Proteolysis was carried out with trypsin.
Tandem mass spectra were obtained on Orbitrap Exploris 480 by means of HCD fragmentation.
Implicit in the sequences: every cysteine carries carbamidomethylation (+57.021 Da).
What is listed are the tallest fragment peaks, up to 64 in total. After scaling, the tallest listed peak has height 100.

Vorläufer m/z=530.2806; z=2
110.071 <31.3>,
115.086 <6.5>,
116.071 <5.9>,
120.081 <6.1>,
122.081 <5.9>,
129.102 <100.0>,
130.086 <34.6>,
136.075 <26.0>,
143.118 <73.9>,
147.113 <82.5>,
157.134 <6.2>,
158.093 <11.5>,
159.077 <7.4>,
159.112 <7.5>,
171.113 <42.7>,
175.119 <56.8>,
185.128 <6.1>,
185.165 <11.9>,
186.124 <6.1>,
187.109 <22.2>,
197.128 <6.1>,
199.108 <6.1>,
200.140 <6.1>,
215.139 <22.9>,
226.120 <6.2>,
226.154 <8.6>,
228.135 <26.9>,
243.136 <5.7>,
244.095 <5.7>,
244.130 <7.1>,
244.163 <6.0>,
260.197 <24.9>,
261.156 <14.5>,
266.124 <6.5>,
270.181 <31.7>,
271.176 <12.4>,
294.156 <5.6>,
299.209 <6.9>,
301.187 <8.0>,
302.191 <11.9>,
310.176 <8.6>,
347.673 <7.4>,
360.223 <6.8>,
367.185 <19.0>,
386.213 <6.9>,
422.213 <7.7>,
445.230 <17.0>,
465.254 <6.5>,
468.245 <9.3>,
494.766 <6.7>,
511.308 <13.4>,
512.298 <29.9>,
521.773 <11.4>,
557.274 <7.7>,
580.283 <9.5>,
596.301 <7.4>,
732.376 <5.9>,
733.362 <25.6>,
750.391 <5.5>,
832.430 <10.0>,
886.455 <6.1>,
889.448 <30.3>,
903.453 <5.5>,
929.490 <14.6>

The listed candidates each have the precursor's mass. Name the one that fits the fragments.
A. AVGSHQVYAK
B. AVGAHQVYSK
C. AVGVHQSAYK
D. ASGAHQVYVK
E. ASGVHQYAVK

C. Number of matched b and y ions: 8 for A, 7 for B, 13 for C, 3 for D and 4 for E.

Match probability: 99%
Fragment assignments: y1+ 147.11 | y2+ 310.18 | y4+ 468.25 | y5+ 596.30 | y6+ 733.36 | y6++ 367.19 | y7+ 832.43 | y8+ 889.45 | y8++ 445.23 | y9++ 494.77 | b2+ 171.11 | b3+ 228.14 | b8+ 750.39 | y1-H2O+ 129.10 | y1-NH3+ 130.09 | b8-H2O+ 732.38 | a2+ 143.12 | a3+ 200.14 | precursor-NH3++ 521.77 | int(SA) 159.08 | int(HQ) 266.12 | int(GVH) 294.16 | int(GVHQ) 422.21 | imm. H 110.07 | imm. Y 136.08